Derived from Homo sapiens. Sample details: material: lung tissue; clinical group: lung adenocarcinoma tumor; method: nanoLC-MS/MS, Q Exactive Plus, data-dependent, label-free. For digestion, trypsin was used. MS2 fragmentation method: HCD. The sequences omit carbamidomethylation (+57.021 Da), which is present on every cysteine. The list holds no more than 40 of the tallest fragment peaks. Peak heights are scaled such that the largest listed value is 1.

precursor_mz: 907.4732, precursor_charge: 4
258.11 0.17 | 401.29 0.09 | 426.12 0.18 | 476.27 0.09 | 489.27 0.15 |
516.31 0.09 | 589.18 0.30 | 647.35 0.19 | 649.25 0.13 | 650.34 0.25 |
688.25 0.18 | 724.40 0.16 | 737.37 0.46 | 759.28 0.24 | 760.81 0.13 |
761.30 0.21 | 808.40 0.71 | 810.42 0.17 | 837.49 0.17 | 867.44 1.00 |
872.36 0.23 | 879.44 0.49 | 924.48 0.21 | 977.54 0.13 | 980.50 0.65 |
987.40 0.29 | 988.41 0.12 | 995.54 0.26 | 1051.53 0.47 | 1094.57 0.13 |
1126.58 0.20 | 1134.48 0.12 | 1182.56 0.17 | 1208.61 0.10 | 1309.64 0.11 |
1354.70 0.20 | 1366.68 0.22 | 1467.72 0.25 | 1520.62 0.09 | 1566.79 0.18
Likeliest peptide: SPLLQGGALSAMLDFFQALVVTGTNNLGYMDLLR picked at isotope +1 (0.90)
PTMs: none
Molecular formula: C163H261N41O48S2
Protein: Cullin-associated NEDD8-dissociated protein 1 (CAND1, Q86VP6)
Residues: 744-777
Taxon: Homo sapiens
Observed mass: 3625.864 Da (M+1 peak)
Assignments:
258.11 0.17 n/a | 401.29 0.09 y3+ | 426.12 0.18 n/a | 476.27 0.09 n/a | 489.27 0.15 n/a |
516.31 0.09 y4+ | 589.18 0.30 n/a | 647.35 0.19 y5+ | 649.25 0.13 n/a | 650.34 0.25 n/a |
688.25 0.18 n/a | 724.40 0.16 b8+ | 737.37 0.46 n/a | 759.28 0.24 n/a | 760.81 0.13 n/a |
761.30 0.21 n/a | 808.40 0.71 n/a | 810.42 0.17 y6+ | 837.49 0.17 b9+ | 867.44 1.00 y7+ |
872.36 0.23 n/a | 879.44 0.49 n/a | 924.48 0.21 n/a | 977.54 0.13 b11-H2O+ | 980.50 0.65 n/a |
987.40 0.29 n/a | 988.41 0.12 n/a | 995.54 0.26 b11+ | 1051.53 0.47 n/a | 1094.57 0.13 y9+ |
1126.58 0.20 b12+ | 1134.48 0.12 n/a | 1182.56 0.17 n/a | 1208.61 0.10 y10+ | 1309.64 0.11 y11+ |
1354.70 0.20 b14+ | 1366.68 0.22 y12+ | 1467.72 0.25 y13+ | 1520.62 0.09 n/a | 1566.79 0.18 y14+